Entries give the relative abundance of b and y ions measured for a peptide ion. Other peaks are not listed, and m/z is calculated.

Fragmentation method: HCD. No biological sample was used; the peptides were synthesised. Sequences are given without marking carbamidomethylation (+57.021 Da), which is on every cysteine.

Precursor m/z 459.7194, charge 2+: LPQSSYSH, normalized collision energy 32
picco 156.077 int. 0.420 "y1"
picco 211.144 int. 0.070 "b2"
picco 243.109 int. 0.130 "y2"
picco 247.106 int. 0.080 "y4(2+)"
picco 403.177 int. 1.000 "y7(2+)"
picco 406.172 int. 0.030 "y3"
picco 493.204 int. 0.070 "y4"
picco 580.236 int. 0.300 "y5"
picco 708.295 int. 0.120 "y6"
picco 805.348 int. 0.090 "y7"

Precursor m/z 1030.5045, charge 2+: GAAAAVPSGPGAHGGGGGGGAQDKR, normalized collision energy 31
picco 175.119 int. 0.120 "y1"
picco 200.103 int. 0.070 "b3"
picco 271.140 int. 0.200 "b4"
picco 303.214 int. 0.380 "y2"
picco 342.177 int. 0.600 "b5"
picco 418.241 int. 0.010 "y3"
picco 441.246 int. 0.210 "b6"
picco 577.276 int. 0.020 "y13(2+)"
picco 617.337 int. 0.010 "y5"
picco 689.832 int. 0.110 "y16(2+)"
picco 718.343 int. 0.100 "y17(2+)"
picco 761.859 int. 0.040 "y18(2+)"
picco 788.401 int. 0.020 "y8"
picco 810.385 int. 1.000 "y19(2+)"
picco 845.422 int. 0.020 "y9"
picco 859.919 int. 0.140 "y20(2+)"
picco 895.438 int. 0.060 "y21(2+)"
picco 902.444 int. 0.020 "y10"
picco 907.463 int. 0.020 "b12"
picco 930.957 int. 0.050 "y22(2+)"
picco 959.465 int. 0.060 "y11"
picco 966.475 int. 0.040 "y23(2+)"
picco 1016.487 int. 0.190 "y12"
picco 1044.522 int. 0.050 "b13"
picco 1101.544 int. 0.020 "b14"
picco 1153.546 int. 0.110 "y13"
picco 1224.583 int. 0.020 "y14"
picco 1378.657 int. 0.080 "y16"
picco 1435.678 int. 0.050 "y17"
picco 1522.711 int. 0.040 "y18"
picco 1619.763 int. 0.790 "y19"
picco 1718.832 int. 0.030 "y20"
picco 1757.795 int. 0.060 "b23"
picco 1885.890 int. 0.020 "b24"

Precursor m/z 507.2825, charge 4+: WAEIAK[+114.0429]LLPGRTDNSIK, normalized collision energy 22
picco 147.113 int. 0.010 "y1"
picco 258.124 int. 0.030 "b2"
picco 329.845 int. 0.020 "y9(3+)"
picco 387.166 int. 0.040 "b3"
picco 407.216 int. 0.030 "b6(2+)"
picco 463.758 int. 0.020 "b7(2+)"
picco 485.947 int. 0.070 "y12(3+)"
picco 494.265 int. 1.000 "y9(2+)"
picco 500.250 int. 0.030 "b4"
picco 509.626 int. 0.040 "y13(3+)"
picco 520.300 int. 0.070 "b8(2+)"
picco 547.321 int. 0.020 "y14(3+)"
picco 550.807 int. 0.190 "y10(2+)"
picco 571.287 int. 0.050 "b5"
picco 590.335 int. 0.040 "y15(3+)"
picco 607.349 int. 0.240 "y11(2+)"
picco 614.014 int. 0.070 "y16(3+)"
picco 728.418 int. 0.020 "y12(2+)"
picco 763.936 int. 0.020 "y13(2+)"
picco 813.425 int. 0.020 "b6"
picco 926.509 int. 0.060 "b7"

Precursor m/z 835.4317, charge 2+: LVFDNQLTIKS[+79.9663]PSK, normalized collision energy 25
picco 147.113 int. 0.100 "y1"
picco 213.160 int. 0.230 "b2"
picco 331.198 int. 0.280 "y3"
picco 360.228 int. 0.080 "b3"
picco 498.196 int. 0.150 "y4"
picco 598.308 int. 0.130 "y10(2+)"
picco 626.291 int. 0.230 "y5"
picco 655.821 int. 0.120 "y11(2+)"
picco 717.357 int. 0.100 "b6"
picco 729.355 int. 1.000 "y12(2+)"
picco 739.375 int. 0.140 "y6"
picco 778.890 int. 0.110 "y13(2+)"
picco 840.423 int. 0.180 "y7"
picco 953.507 int. 0.170 "y8"
picco 1044.572 int. 0.100 "b9"
picco 1195.608 int. 0.140 "y10"
picco 1310.635 int. 0.090 "y11"
picco 1339.666 int. 0.100 "b11"
picco 1457.704 int. 0.110 "y12"

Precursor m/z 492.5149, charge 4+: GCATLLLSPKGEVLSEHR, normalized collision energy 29
picco 175.119 int. 0.110 "y1"
picco 218.059 int. 0.461 "b2"
picco 264.630 int. 0.099 "y4(2+)"
picco 289.096 int. 0.088 "b3"
picco 312.178 int. 0.198 "y2"
picco 321.172 int. 0.121 "y5(2+)"
picco 370.706 int. 0.033 "y6(2+)"
picco 384.544 int. 0.033 "y10(3+)"
picco 413.554 int. 0.066 "y11(3+)"
picco 441.220 int. 0.121 "y3"
picco 451.249 int. 0.055 "y12(3+)"
picco 488.944 int. 0.088 "y13(3+)"
picco 503.228 int. 0.022 "b5"
picco 526.638 int. 0.110 "y14(3+)"
picco 527.786 int. 0.088 "y9(2+)"
picco 528.253 int. 0.583 "y4"
picco 560.321 int. 0.143 "y15(3+)"
picco 576.312 int. 0.561 "y10(2+)"
picco 584.000 int. 0.165 "y16(3+)"
picco 598.314 int. 0.121 "b17(3+)"
picco 614.324 int. 0.033 "b12(2+)"
picco 616.312 int. 0.033 "b6"
picco 619.828 int. 0.780 "y11(2+)"
picco 637.344 int. 0.022 "y17(3+)"
picco 641.337 int. 0.198 "y5"
picco 676.370 int. 0.857 "y12(2+)"
picco 729.396 int. 0.033 "b7"
picco 732.912 int. 1.000 "y13(2+)"
picco 740.405 int. 0.066 "y6"
picco 789.454 int. 0.374 "y14(2+)"
picco 839.978 int. 0.033 "y15(2+)"
picco 869.448 int. 0.022 "y7"
picco 926.469 int. 0.110 "y8"
picco 1151.617 int. 0.022 "y10"
picco 1227.640 int. 0.022 "b12"

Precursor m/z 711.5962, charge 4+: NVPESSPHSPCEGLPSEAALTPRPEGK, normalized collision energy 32
picco 147.113 int. 0.080 "y1"
picco 204.134 int. 0.180 "y2"
picco 214.119 int. 0.600 "b2"
picco 311.171 int. 0.020 "b3"
picco 342.195 int. 0.100 "y6(2+)"
picco 392.719 int. 0.090 "y7(2+)"
picco 430.230 int. 0.090 "y4"
picco 449.261 int. 0.060 "y8(2+)"
picco 451.577 int. 0.170 "y13(3+)"
picco 484.780 int. 0.100 "y9(2+)"
picco 520.298 int. 0.070 "y10(2+)"
picco 551.293 int. 0.030 "y16(3+)"
picco 584.820 int. 0.060 "y11(2+)"
picco 586.331 int. 0.040 "y5"
picco 596.756 int. 0.020 "b11(2+)"
picco 628.336 int. 0.120 "y12(2+)"
picco 636.988 int. 0.160 "y18(3+)"
picco 665.998 int. 0.050 "y19(3+)"
picco 676.862 int. 0.980 "y13(2+)"
picco 683.383 int. 1.000 "y6"
picco 711.685 int. 0.070 "y20(3+)"
picco 733.404 int. 0.040 "y14(2+)"
picco 744.036 int. 0.040 "y21(3+)"
picco 761.915 int. 0.050 "y15(2+)"
picco 773.046 int. 0.020 "y22(3+)"
picco 784.431 int. 0.750 "y7"
picco 802.057 int. 0.090 "y23(3+)"
picco 826.436 int. 0.040 "y16(2+)"
picco 837.736 int. 0.020 "b24(3+)"
picco 845.071 int. 0.040 "y24(3+)"
picco 877.422 int. 0.290 "y25(3+)"
picco 897.515 int. 0.530 "y8"
picco 906.451 int. 0.040 "y17(2+)"
picco 954.978 int. 0.250 "y18(2+)"
picco 968.552 int. 0.420 "y9"
picco 998.494 int. 0.040 "y19(2+)"
picco 1039.589 int. 0.290 "y10"
picco 1115.550 int. 0.040 "y21(2+)"
picco 1202.582 int. 0.040 "y23(2+)"
picco 1255.664 int. 0.130 "y12"
picco 1352.717 int. 0.480 "y13"

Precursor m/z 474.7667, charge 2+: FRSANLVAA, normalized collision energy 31
picco 161.092 int. 0.380 "y2"
picco 260.160 int. 0.010 "y3"
picco 288.648 int. 0.030 "b5(2+)"
picco 345.190 int. 0.050 "b6(2+)"
picco 576.289 int. 0.380 "b5"
picco 689.373 int. 1.000 "b6"
picco 788.441 int. 0.400 "b7"
picco 859.478 int. 0.030 "b8"

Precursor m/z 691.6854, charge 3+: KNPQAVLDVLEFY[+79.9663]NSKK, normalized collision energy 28
picco 147.113 int. 0.180 "y1"
picco 243.145 int. 0.190 "b2"
picco 275.208 int. 0.040 "y2"
picco 319.685 int. 0.120 "b6(2+)"
picco 433.694 int. 0.140 "y6(2+)"
picco 476.283 int. 0.140 "y4"
picco 483.274 int. 0.190 "b9(2+)"
picco 498.215 int. 0.130 "y7(2+)"
picco 539.294 int. 0.210 "b5"
picco 554.757 int. 0.360 "y8(2+)"
picco 638.362 int. 0.290 "b6"
picco 718.347 int. 0.050 "y11(2+)"
picco 719.312 int. 0.330 "y5"
picco 751.446 int. 0.130 "b7"
picco 803.400 int. 0.060 "y13(2+)"
picco 866.473 int. 0.610 "b8"
picco 915.956 int. 1.000 "y15(2+)"
picco 965.541 int. 0.780 "b9"
picco 972.977 int. 0.130 "y16(2+)"
picco 995.423 int. 0.540 "y7"
picco 1078.625 int. 0.140 "b10"
picco 1108.507 int. 0.560 "y8"
picco 1207.576 int. 0.130 "y9"
picco 1322.603 int. 0.120 "y10"
picco 1435.687 int. 0.060 "y11"

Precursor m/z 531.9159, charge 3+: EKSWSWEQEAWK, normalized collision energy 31
picco 147.113 int. 0.390 "y1"
picco 258.145 int. 0.080 "b2"
picco 331.169 int. 0.050 "y5(2+)"
picco 333.192 int. 0.550 "y2"
picco 345.177 int. 0.130 "b3"
picco 404.229 int. 0.470 "y3"
picco 467.209 int. 0.030 "b7(2+)"
picco 488.730 int. 0.050 "y7(2+)"
picco 531.256 int. 0.090 "b4"
picco 533.272 int. 0.580 "y4"
picco 595.759 int. 0.020 "b9(2+)"
picco 618.288 int. 0.130 "b5"
picco 661.330 int. 0.910 "y5"
picco 732.849 int. 0.050 "y11(2+)"
picco 790.373 int. 1.000 "y6"
picco 804.367 int. 0.120 "b6"
picco 933.410 int. 0.050 "b7"
picco 976.452 int. 0.170 "y7"
picco 1063.484 int. 0.060 "y8"

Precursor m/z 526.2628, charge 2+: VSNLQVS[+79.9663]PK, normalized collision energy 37
picco 147.113 int. 0.380 "y1"
picco 187.108 int. 0.780 "b2"
picco 244.166 int. 1.000 "y2"
picco 301.151 int. 0.440 "b3"
picco 376.191 int. 0.080 "y6(2+)"
picco 411.164 int. 0.690 "y3"
picco 414.235 int. 0.170 "b4"
picco 510.232 int. 0.290 "y4"
picco 542.293 int. 0.100 "b5"
picco 638.291 int. 0.110 "y5"
picco 751.375 int. 0.520 "y6"
picco 865.418 int. 0.600 "y7"
picco 952.450 int. 0.790 "y8"

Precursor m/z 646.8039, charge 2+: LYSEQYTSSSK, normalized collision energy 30
picco 147.113 int. 0.040 "y1"
picco 234.145 int. 0.030 "y2"
picco 277.155 int. 0.190 "b2"
picco 321.177 int. 0.040 "y3"
picco 364.187 int. 0.050 "b3"
picco 408.209 int. 0.100 "y4"
picco 509.257 int. 0.130 "y5"
picco 590.262 int. 0.040 "y10(2+)"
picco 672.320 int. 0.200 "y6"
picco 800.378 int. 0.170 "y7"
picco 929.421 int. 0.150 "y8"
picco 1016.453 int. 1.000 "y9"
picco 1179.516 int. 0.160 "y10"

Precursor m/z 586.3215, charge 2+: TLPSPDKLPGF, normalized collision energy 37
picco 166.086 int. 0.380 "y1"
picco 215.139 int. 0.220 "b2"
picco 223.108 int. 0.100 "y2"
picco 320.160 int. 1.000 "y3"
picco 387.213 int. 0.820 "y7(2+)"
picco 430.729 int. 0.100 "y8(2+)"
picco 433.245 int. 0.240 "y4"
picco 479.256 int. 0.100 "y9(2+)"
picco 561.340 int. 0.090 "y5"
picco 676.366 int. 0.130 "y6"
picco 773.419 int. 0.600 "y7"
picco 852.483 int. 0.030 "b8"
picco 860.451 int. 0.190 "y8"
picco 957.504 int. 0.080 "y9"